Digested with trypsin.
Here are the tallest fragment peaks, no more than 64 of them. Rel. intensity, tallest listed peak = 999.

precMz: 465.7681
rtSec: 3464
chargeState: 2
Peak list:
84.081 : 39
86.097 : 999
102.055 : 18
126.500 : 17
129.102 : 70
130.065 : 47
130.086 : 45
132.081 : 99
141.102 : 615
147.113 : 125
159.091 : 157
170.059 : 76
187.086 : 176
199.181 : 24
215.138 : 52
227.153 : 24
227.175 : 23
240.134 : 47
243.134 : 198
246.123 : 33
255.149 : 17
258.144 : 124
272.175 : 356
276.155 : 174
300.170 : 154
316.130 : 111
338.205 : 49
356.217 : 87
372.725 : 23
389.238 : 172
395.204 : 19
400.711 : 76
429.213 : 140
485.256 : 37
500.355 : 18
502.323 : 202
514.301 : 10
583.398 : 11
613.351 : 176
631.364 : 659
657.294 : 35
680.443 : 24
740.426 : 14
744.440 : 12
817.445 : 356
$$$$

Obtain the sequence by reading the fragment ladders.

The precursor appears at m/z 465.7681 with charge 2+; its neutral mass is 929.522 Da.

Beginning at water plus a proton (19.018), read the y ions from the C-terminus:
y1 147.113: +128.095 = K
y2 276.155: +129.042 = E
y3 389.238: +113.083 = L/I
y4 502.323: +113.085 = L/I
y5 631.364: +129.041 = E
y6 817.445: +186.081 = W
Remainder from the last y ion to MH+: 113.08 = L/I

b series, N-terminal residue first, counted from a proton (1.007):
b2 300.170: +299.163 = a gap that may be L/I + W (this step gives no order)
b3 429.213: +129.043 = E

Answer: the peptide is LWELLEK, with calculated mass 929.522 Da. The masses do not tell L from I, so that choice is not read from the ladders.

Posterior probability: 0.99
Assignments:
ion	m/z
imm K-NH3	84.081
imm L/I	86.097
imm E	102.055
y1-H2O	129.102
y1-NH3	130.086
y1	147.113
imm W	159.091
internal LL-CO	199.181
internal EL-CO	215.138
internal LL	227.175
internal EL	243.134
y2-H2O	258.144
a2	272.175
y2	276.155
b2	300.170
internal WE	316.130
internal ELL-H2O	338.205
internal ELL	356.217
y3	389.238
y6-NH3++	400.711
b3	429.213
y4	502.323
y5-H2O	613.351
y5	631.364
y6	817.445